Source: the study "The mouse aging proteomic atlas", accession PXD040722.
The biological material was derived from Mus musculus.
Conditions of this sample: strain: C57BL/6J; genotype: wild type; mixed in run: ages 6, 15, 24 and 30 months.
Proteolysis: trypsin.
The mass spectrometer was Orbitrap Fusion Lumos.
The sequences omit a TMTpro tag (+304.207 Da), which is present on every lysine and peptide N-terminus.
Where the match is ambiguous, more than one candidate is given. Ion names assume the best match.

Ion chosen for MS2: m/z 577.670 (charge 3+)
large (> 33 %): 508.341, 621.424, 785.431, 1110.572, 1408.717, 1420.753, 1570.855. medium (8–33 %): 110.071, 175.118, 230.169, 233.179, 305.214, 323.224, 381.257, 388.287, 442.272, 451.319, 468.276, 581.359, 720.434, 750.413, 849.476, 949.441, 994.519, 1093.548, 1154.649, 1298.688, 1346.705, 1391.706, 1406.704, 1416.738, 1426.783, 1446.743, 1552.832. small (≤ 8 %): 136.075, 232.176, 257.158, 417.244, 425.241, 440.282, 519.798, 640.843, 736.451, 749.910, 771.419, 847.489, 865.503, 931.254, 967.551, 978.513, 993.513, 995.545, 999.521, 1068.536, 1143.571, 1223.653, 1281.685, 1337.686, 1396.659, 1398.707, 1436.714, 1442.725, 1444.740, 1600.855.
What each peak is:
451.319,y1
508.341,y2
621.424,y3
736.451,y4
468.276,b1
581.359,b2
995.545,b5
1110.572,b6
1223.653,b7
640.843,b8++
847.489,y5-H2O
720.434,b3-NH3
849.476,b4-NH3
425.241,b4-NH3++
978.513,b5-NH3
1093.548,b6-NH3
440.282,a1
967.551,a5
136.075,imm(Y)
305.214,cleaved tag
Assignment: YLREEDIGK 99%
Modified residues: only the fixed ones
Elemental formula: C65[13C]14H129N15[15N]4O23
Calculated monoisotopic mass: 1729.9860 Da
Intensity explained: 35%
Cleavages seen: 6 of 8
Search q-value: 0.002
Source protein: Ubiquitin-like modifier-activating enzyme 1 (Uba1, Q02053)
Protein positions: 117-125
Precursor neutral mass: 1729.988 Da
Cleavage: one end was not made by the enzyme
Residues the ladder does not order: R3-E5